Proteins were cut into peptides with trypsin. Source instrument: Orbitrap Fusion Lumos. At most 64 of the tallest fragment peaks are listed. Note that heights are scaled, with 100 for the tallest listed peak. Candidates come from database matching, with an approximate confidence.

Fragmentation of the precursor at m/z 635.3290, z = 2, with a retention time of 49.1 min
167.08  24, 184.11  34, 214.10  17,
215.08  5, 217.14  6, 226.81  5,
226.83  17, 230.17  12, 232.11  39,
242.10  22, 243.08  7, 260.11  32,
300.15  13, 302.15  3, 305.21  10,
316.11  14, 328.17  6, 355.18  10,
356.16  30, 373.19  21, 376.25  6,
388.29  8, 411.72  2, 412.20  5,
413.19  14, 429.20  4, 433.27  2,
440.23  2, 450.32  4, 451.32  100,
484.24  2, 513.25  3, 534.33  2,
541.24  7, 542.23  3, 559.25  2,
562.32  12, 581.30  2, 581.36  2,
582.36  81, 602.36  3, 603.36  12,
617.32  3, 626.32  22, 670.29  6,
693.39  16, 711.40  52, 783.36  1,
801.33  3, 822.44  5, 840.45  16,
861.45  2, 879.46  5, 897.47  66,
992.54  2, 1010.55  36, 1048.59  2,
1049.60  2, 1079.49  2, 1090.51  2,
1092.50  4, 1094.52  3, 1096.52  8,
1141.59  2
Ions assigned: y(1) +K(tmtpro) 451.32 | y(2) +M 582.36 | y(3) +E 711.40 | y(4) +E 840.45 | y(5) +G 897.47 | y(6) +L 1010.55 | y(7) +M 1141.59 | b(2) +QM 260.11 | b(3) +L 373.19 | b(5) +GE 559.25 | y(3)-H2O 693.39 | y(4)-H2O 822.44 | y(4)-H2O^2 411.72 | y(5)-H2O 879.46 | y(5)-H2O^2 440.23 | y(6)-H2O 992.54 | b(2)-H2O 242.10 | b(2)-NH3 243.08 | b(3)-H2O 355.18 | b(3)-NH3 356.16 | b(4)-H2O 412.20 | b(4)-NH3 413.19 | b(5)-H2O 541.24 | b(5)-NH3 542.23 | b(6)-H2O 670.29 | b(7)-H2O 801.33 | a(2) 232.11 | prec-H2O^2 626.32 | int. LGE 300.15 | int. MLG 302.15 | int. GEE 316.11 | int. LGEE 429.20 | cleaved tag 305.21
Plausible peptides:
  QMLGEEMK(tmtpro) (prob. 0.99)
Molecular formula: C47[13C]7H93N11[15N]2O17S2 | Matched intensity: 75% | Cleavages seen: 7 of 7 | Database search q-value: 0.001 | Precursor neutral mass: 1268.643 Da | Order not shown by the fragments: none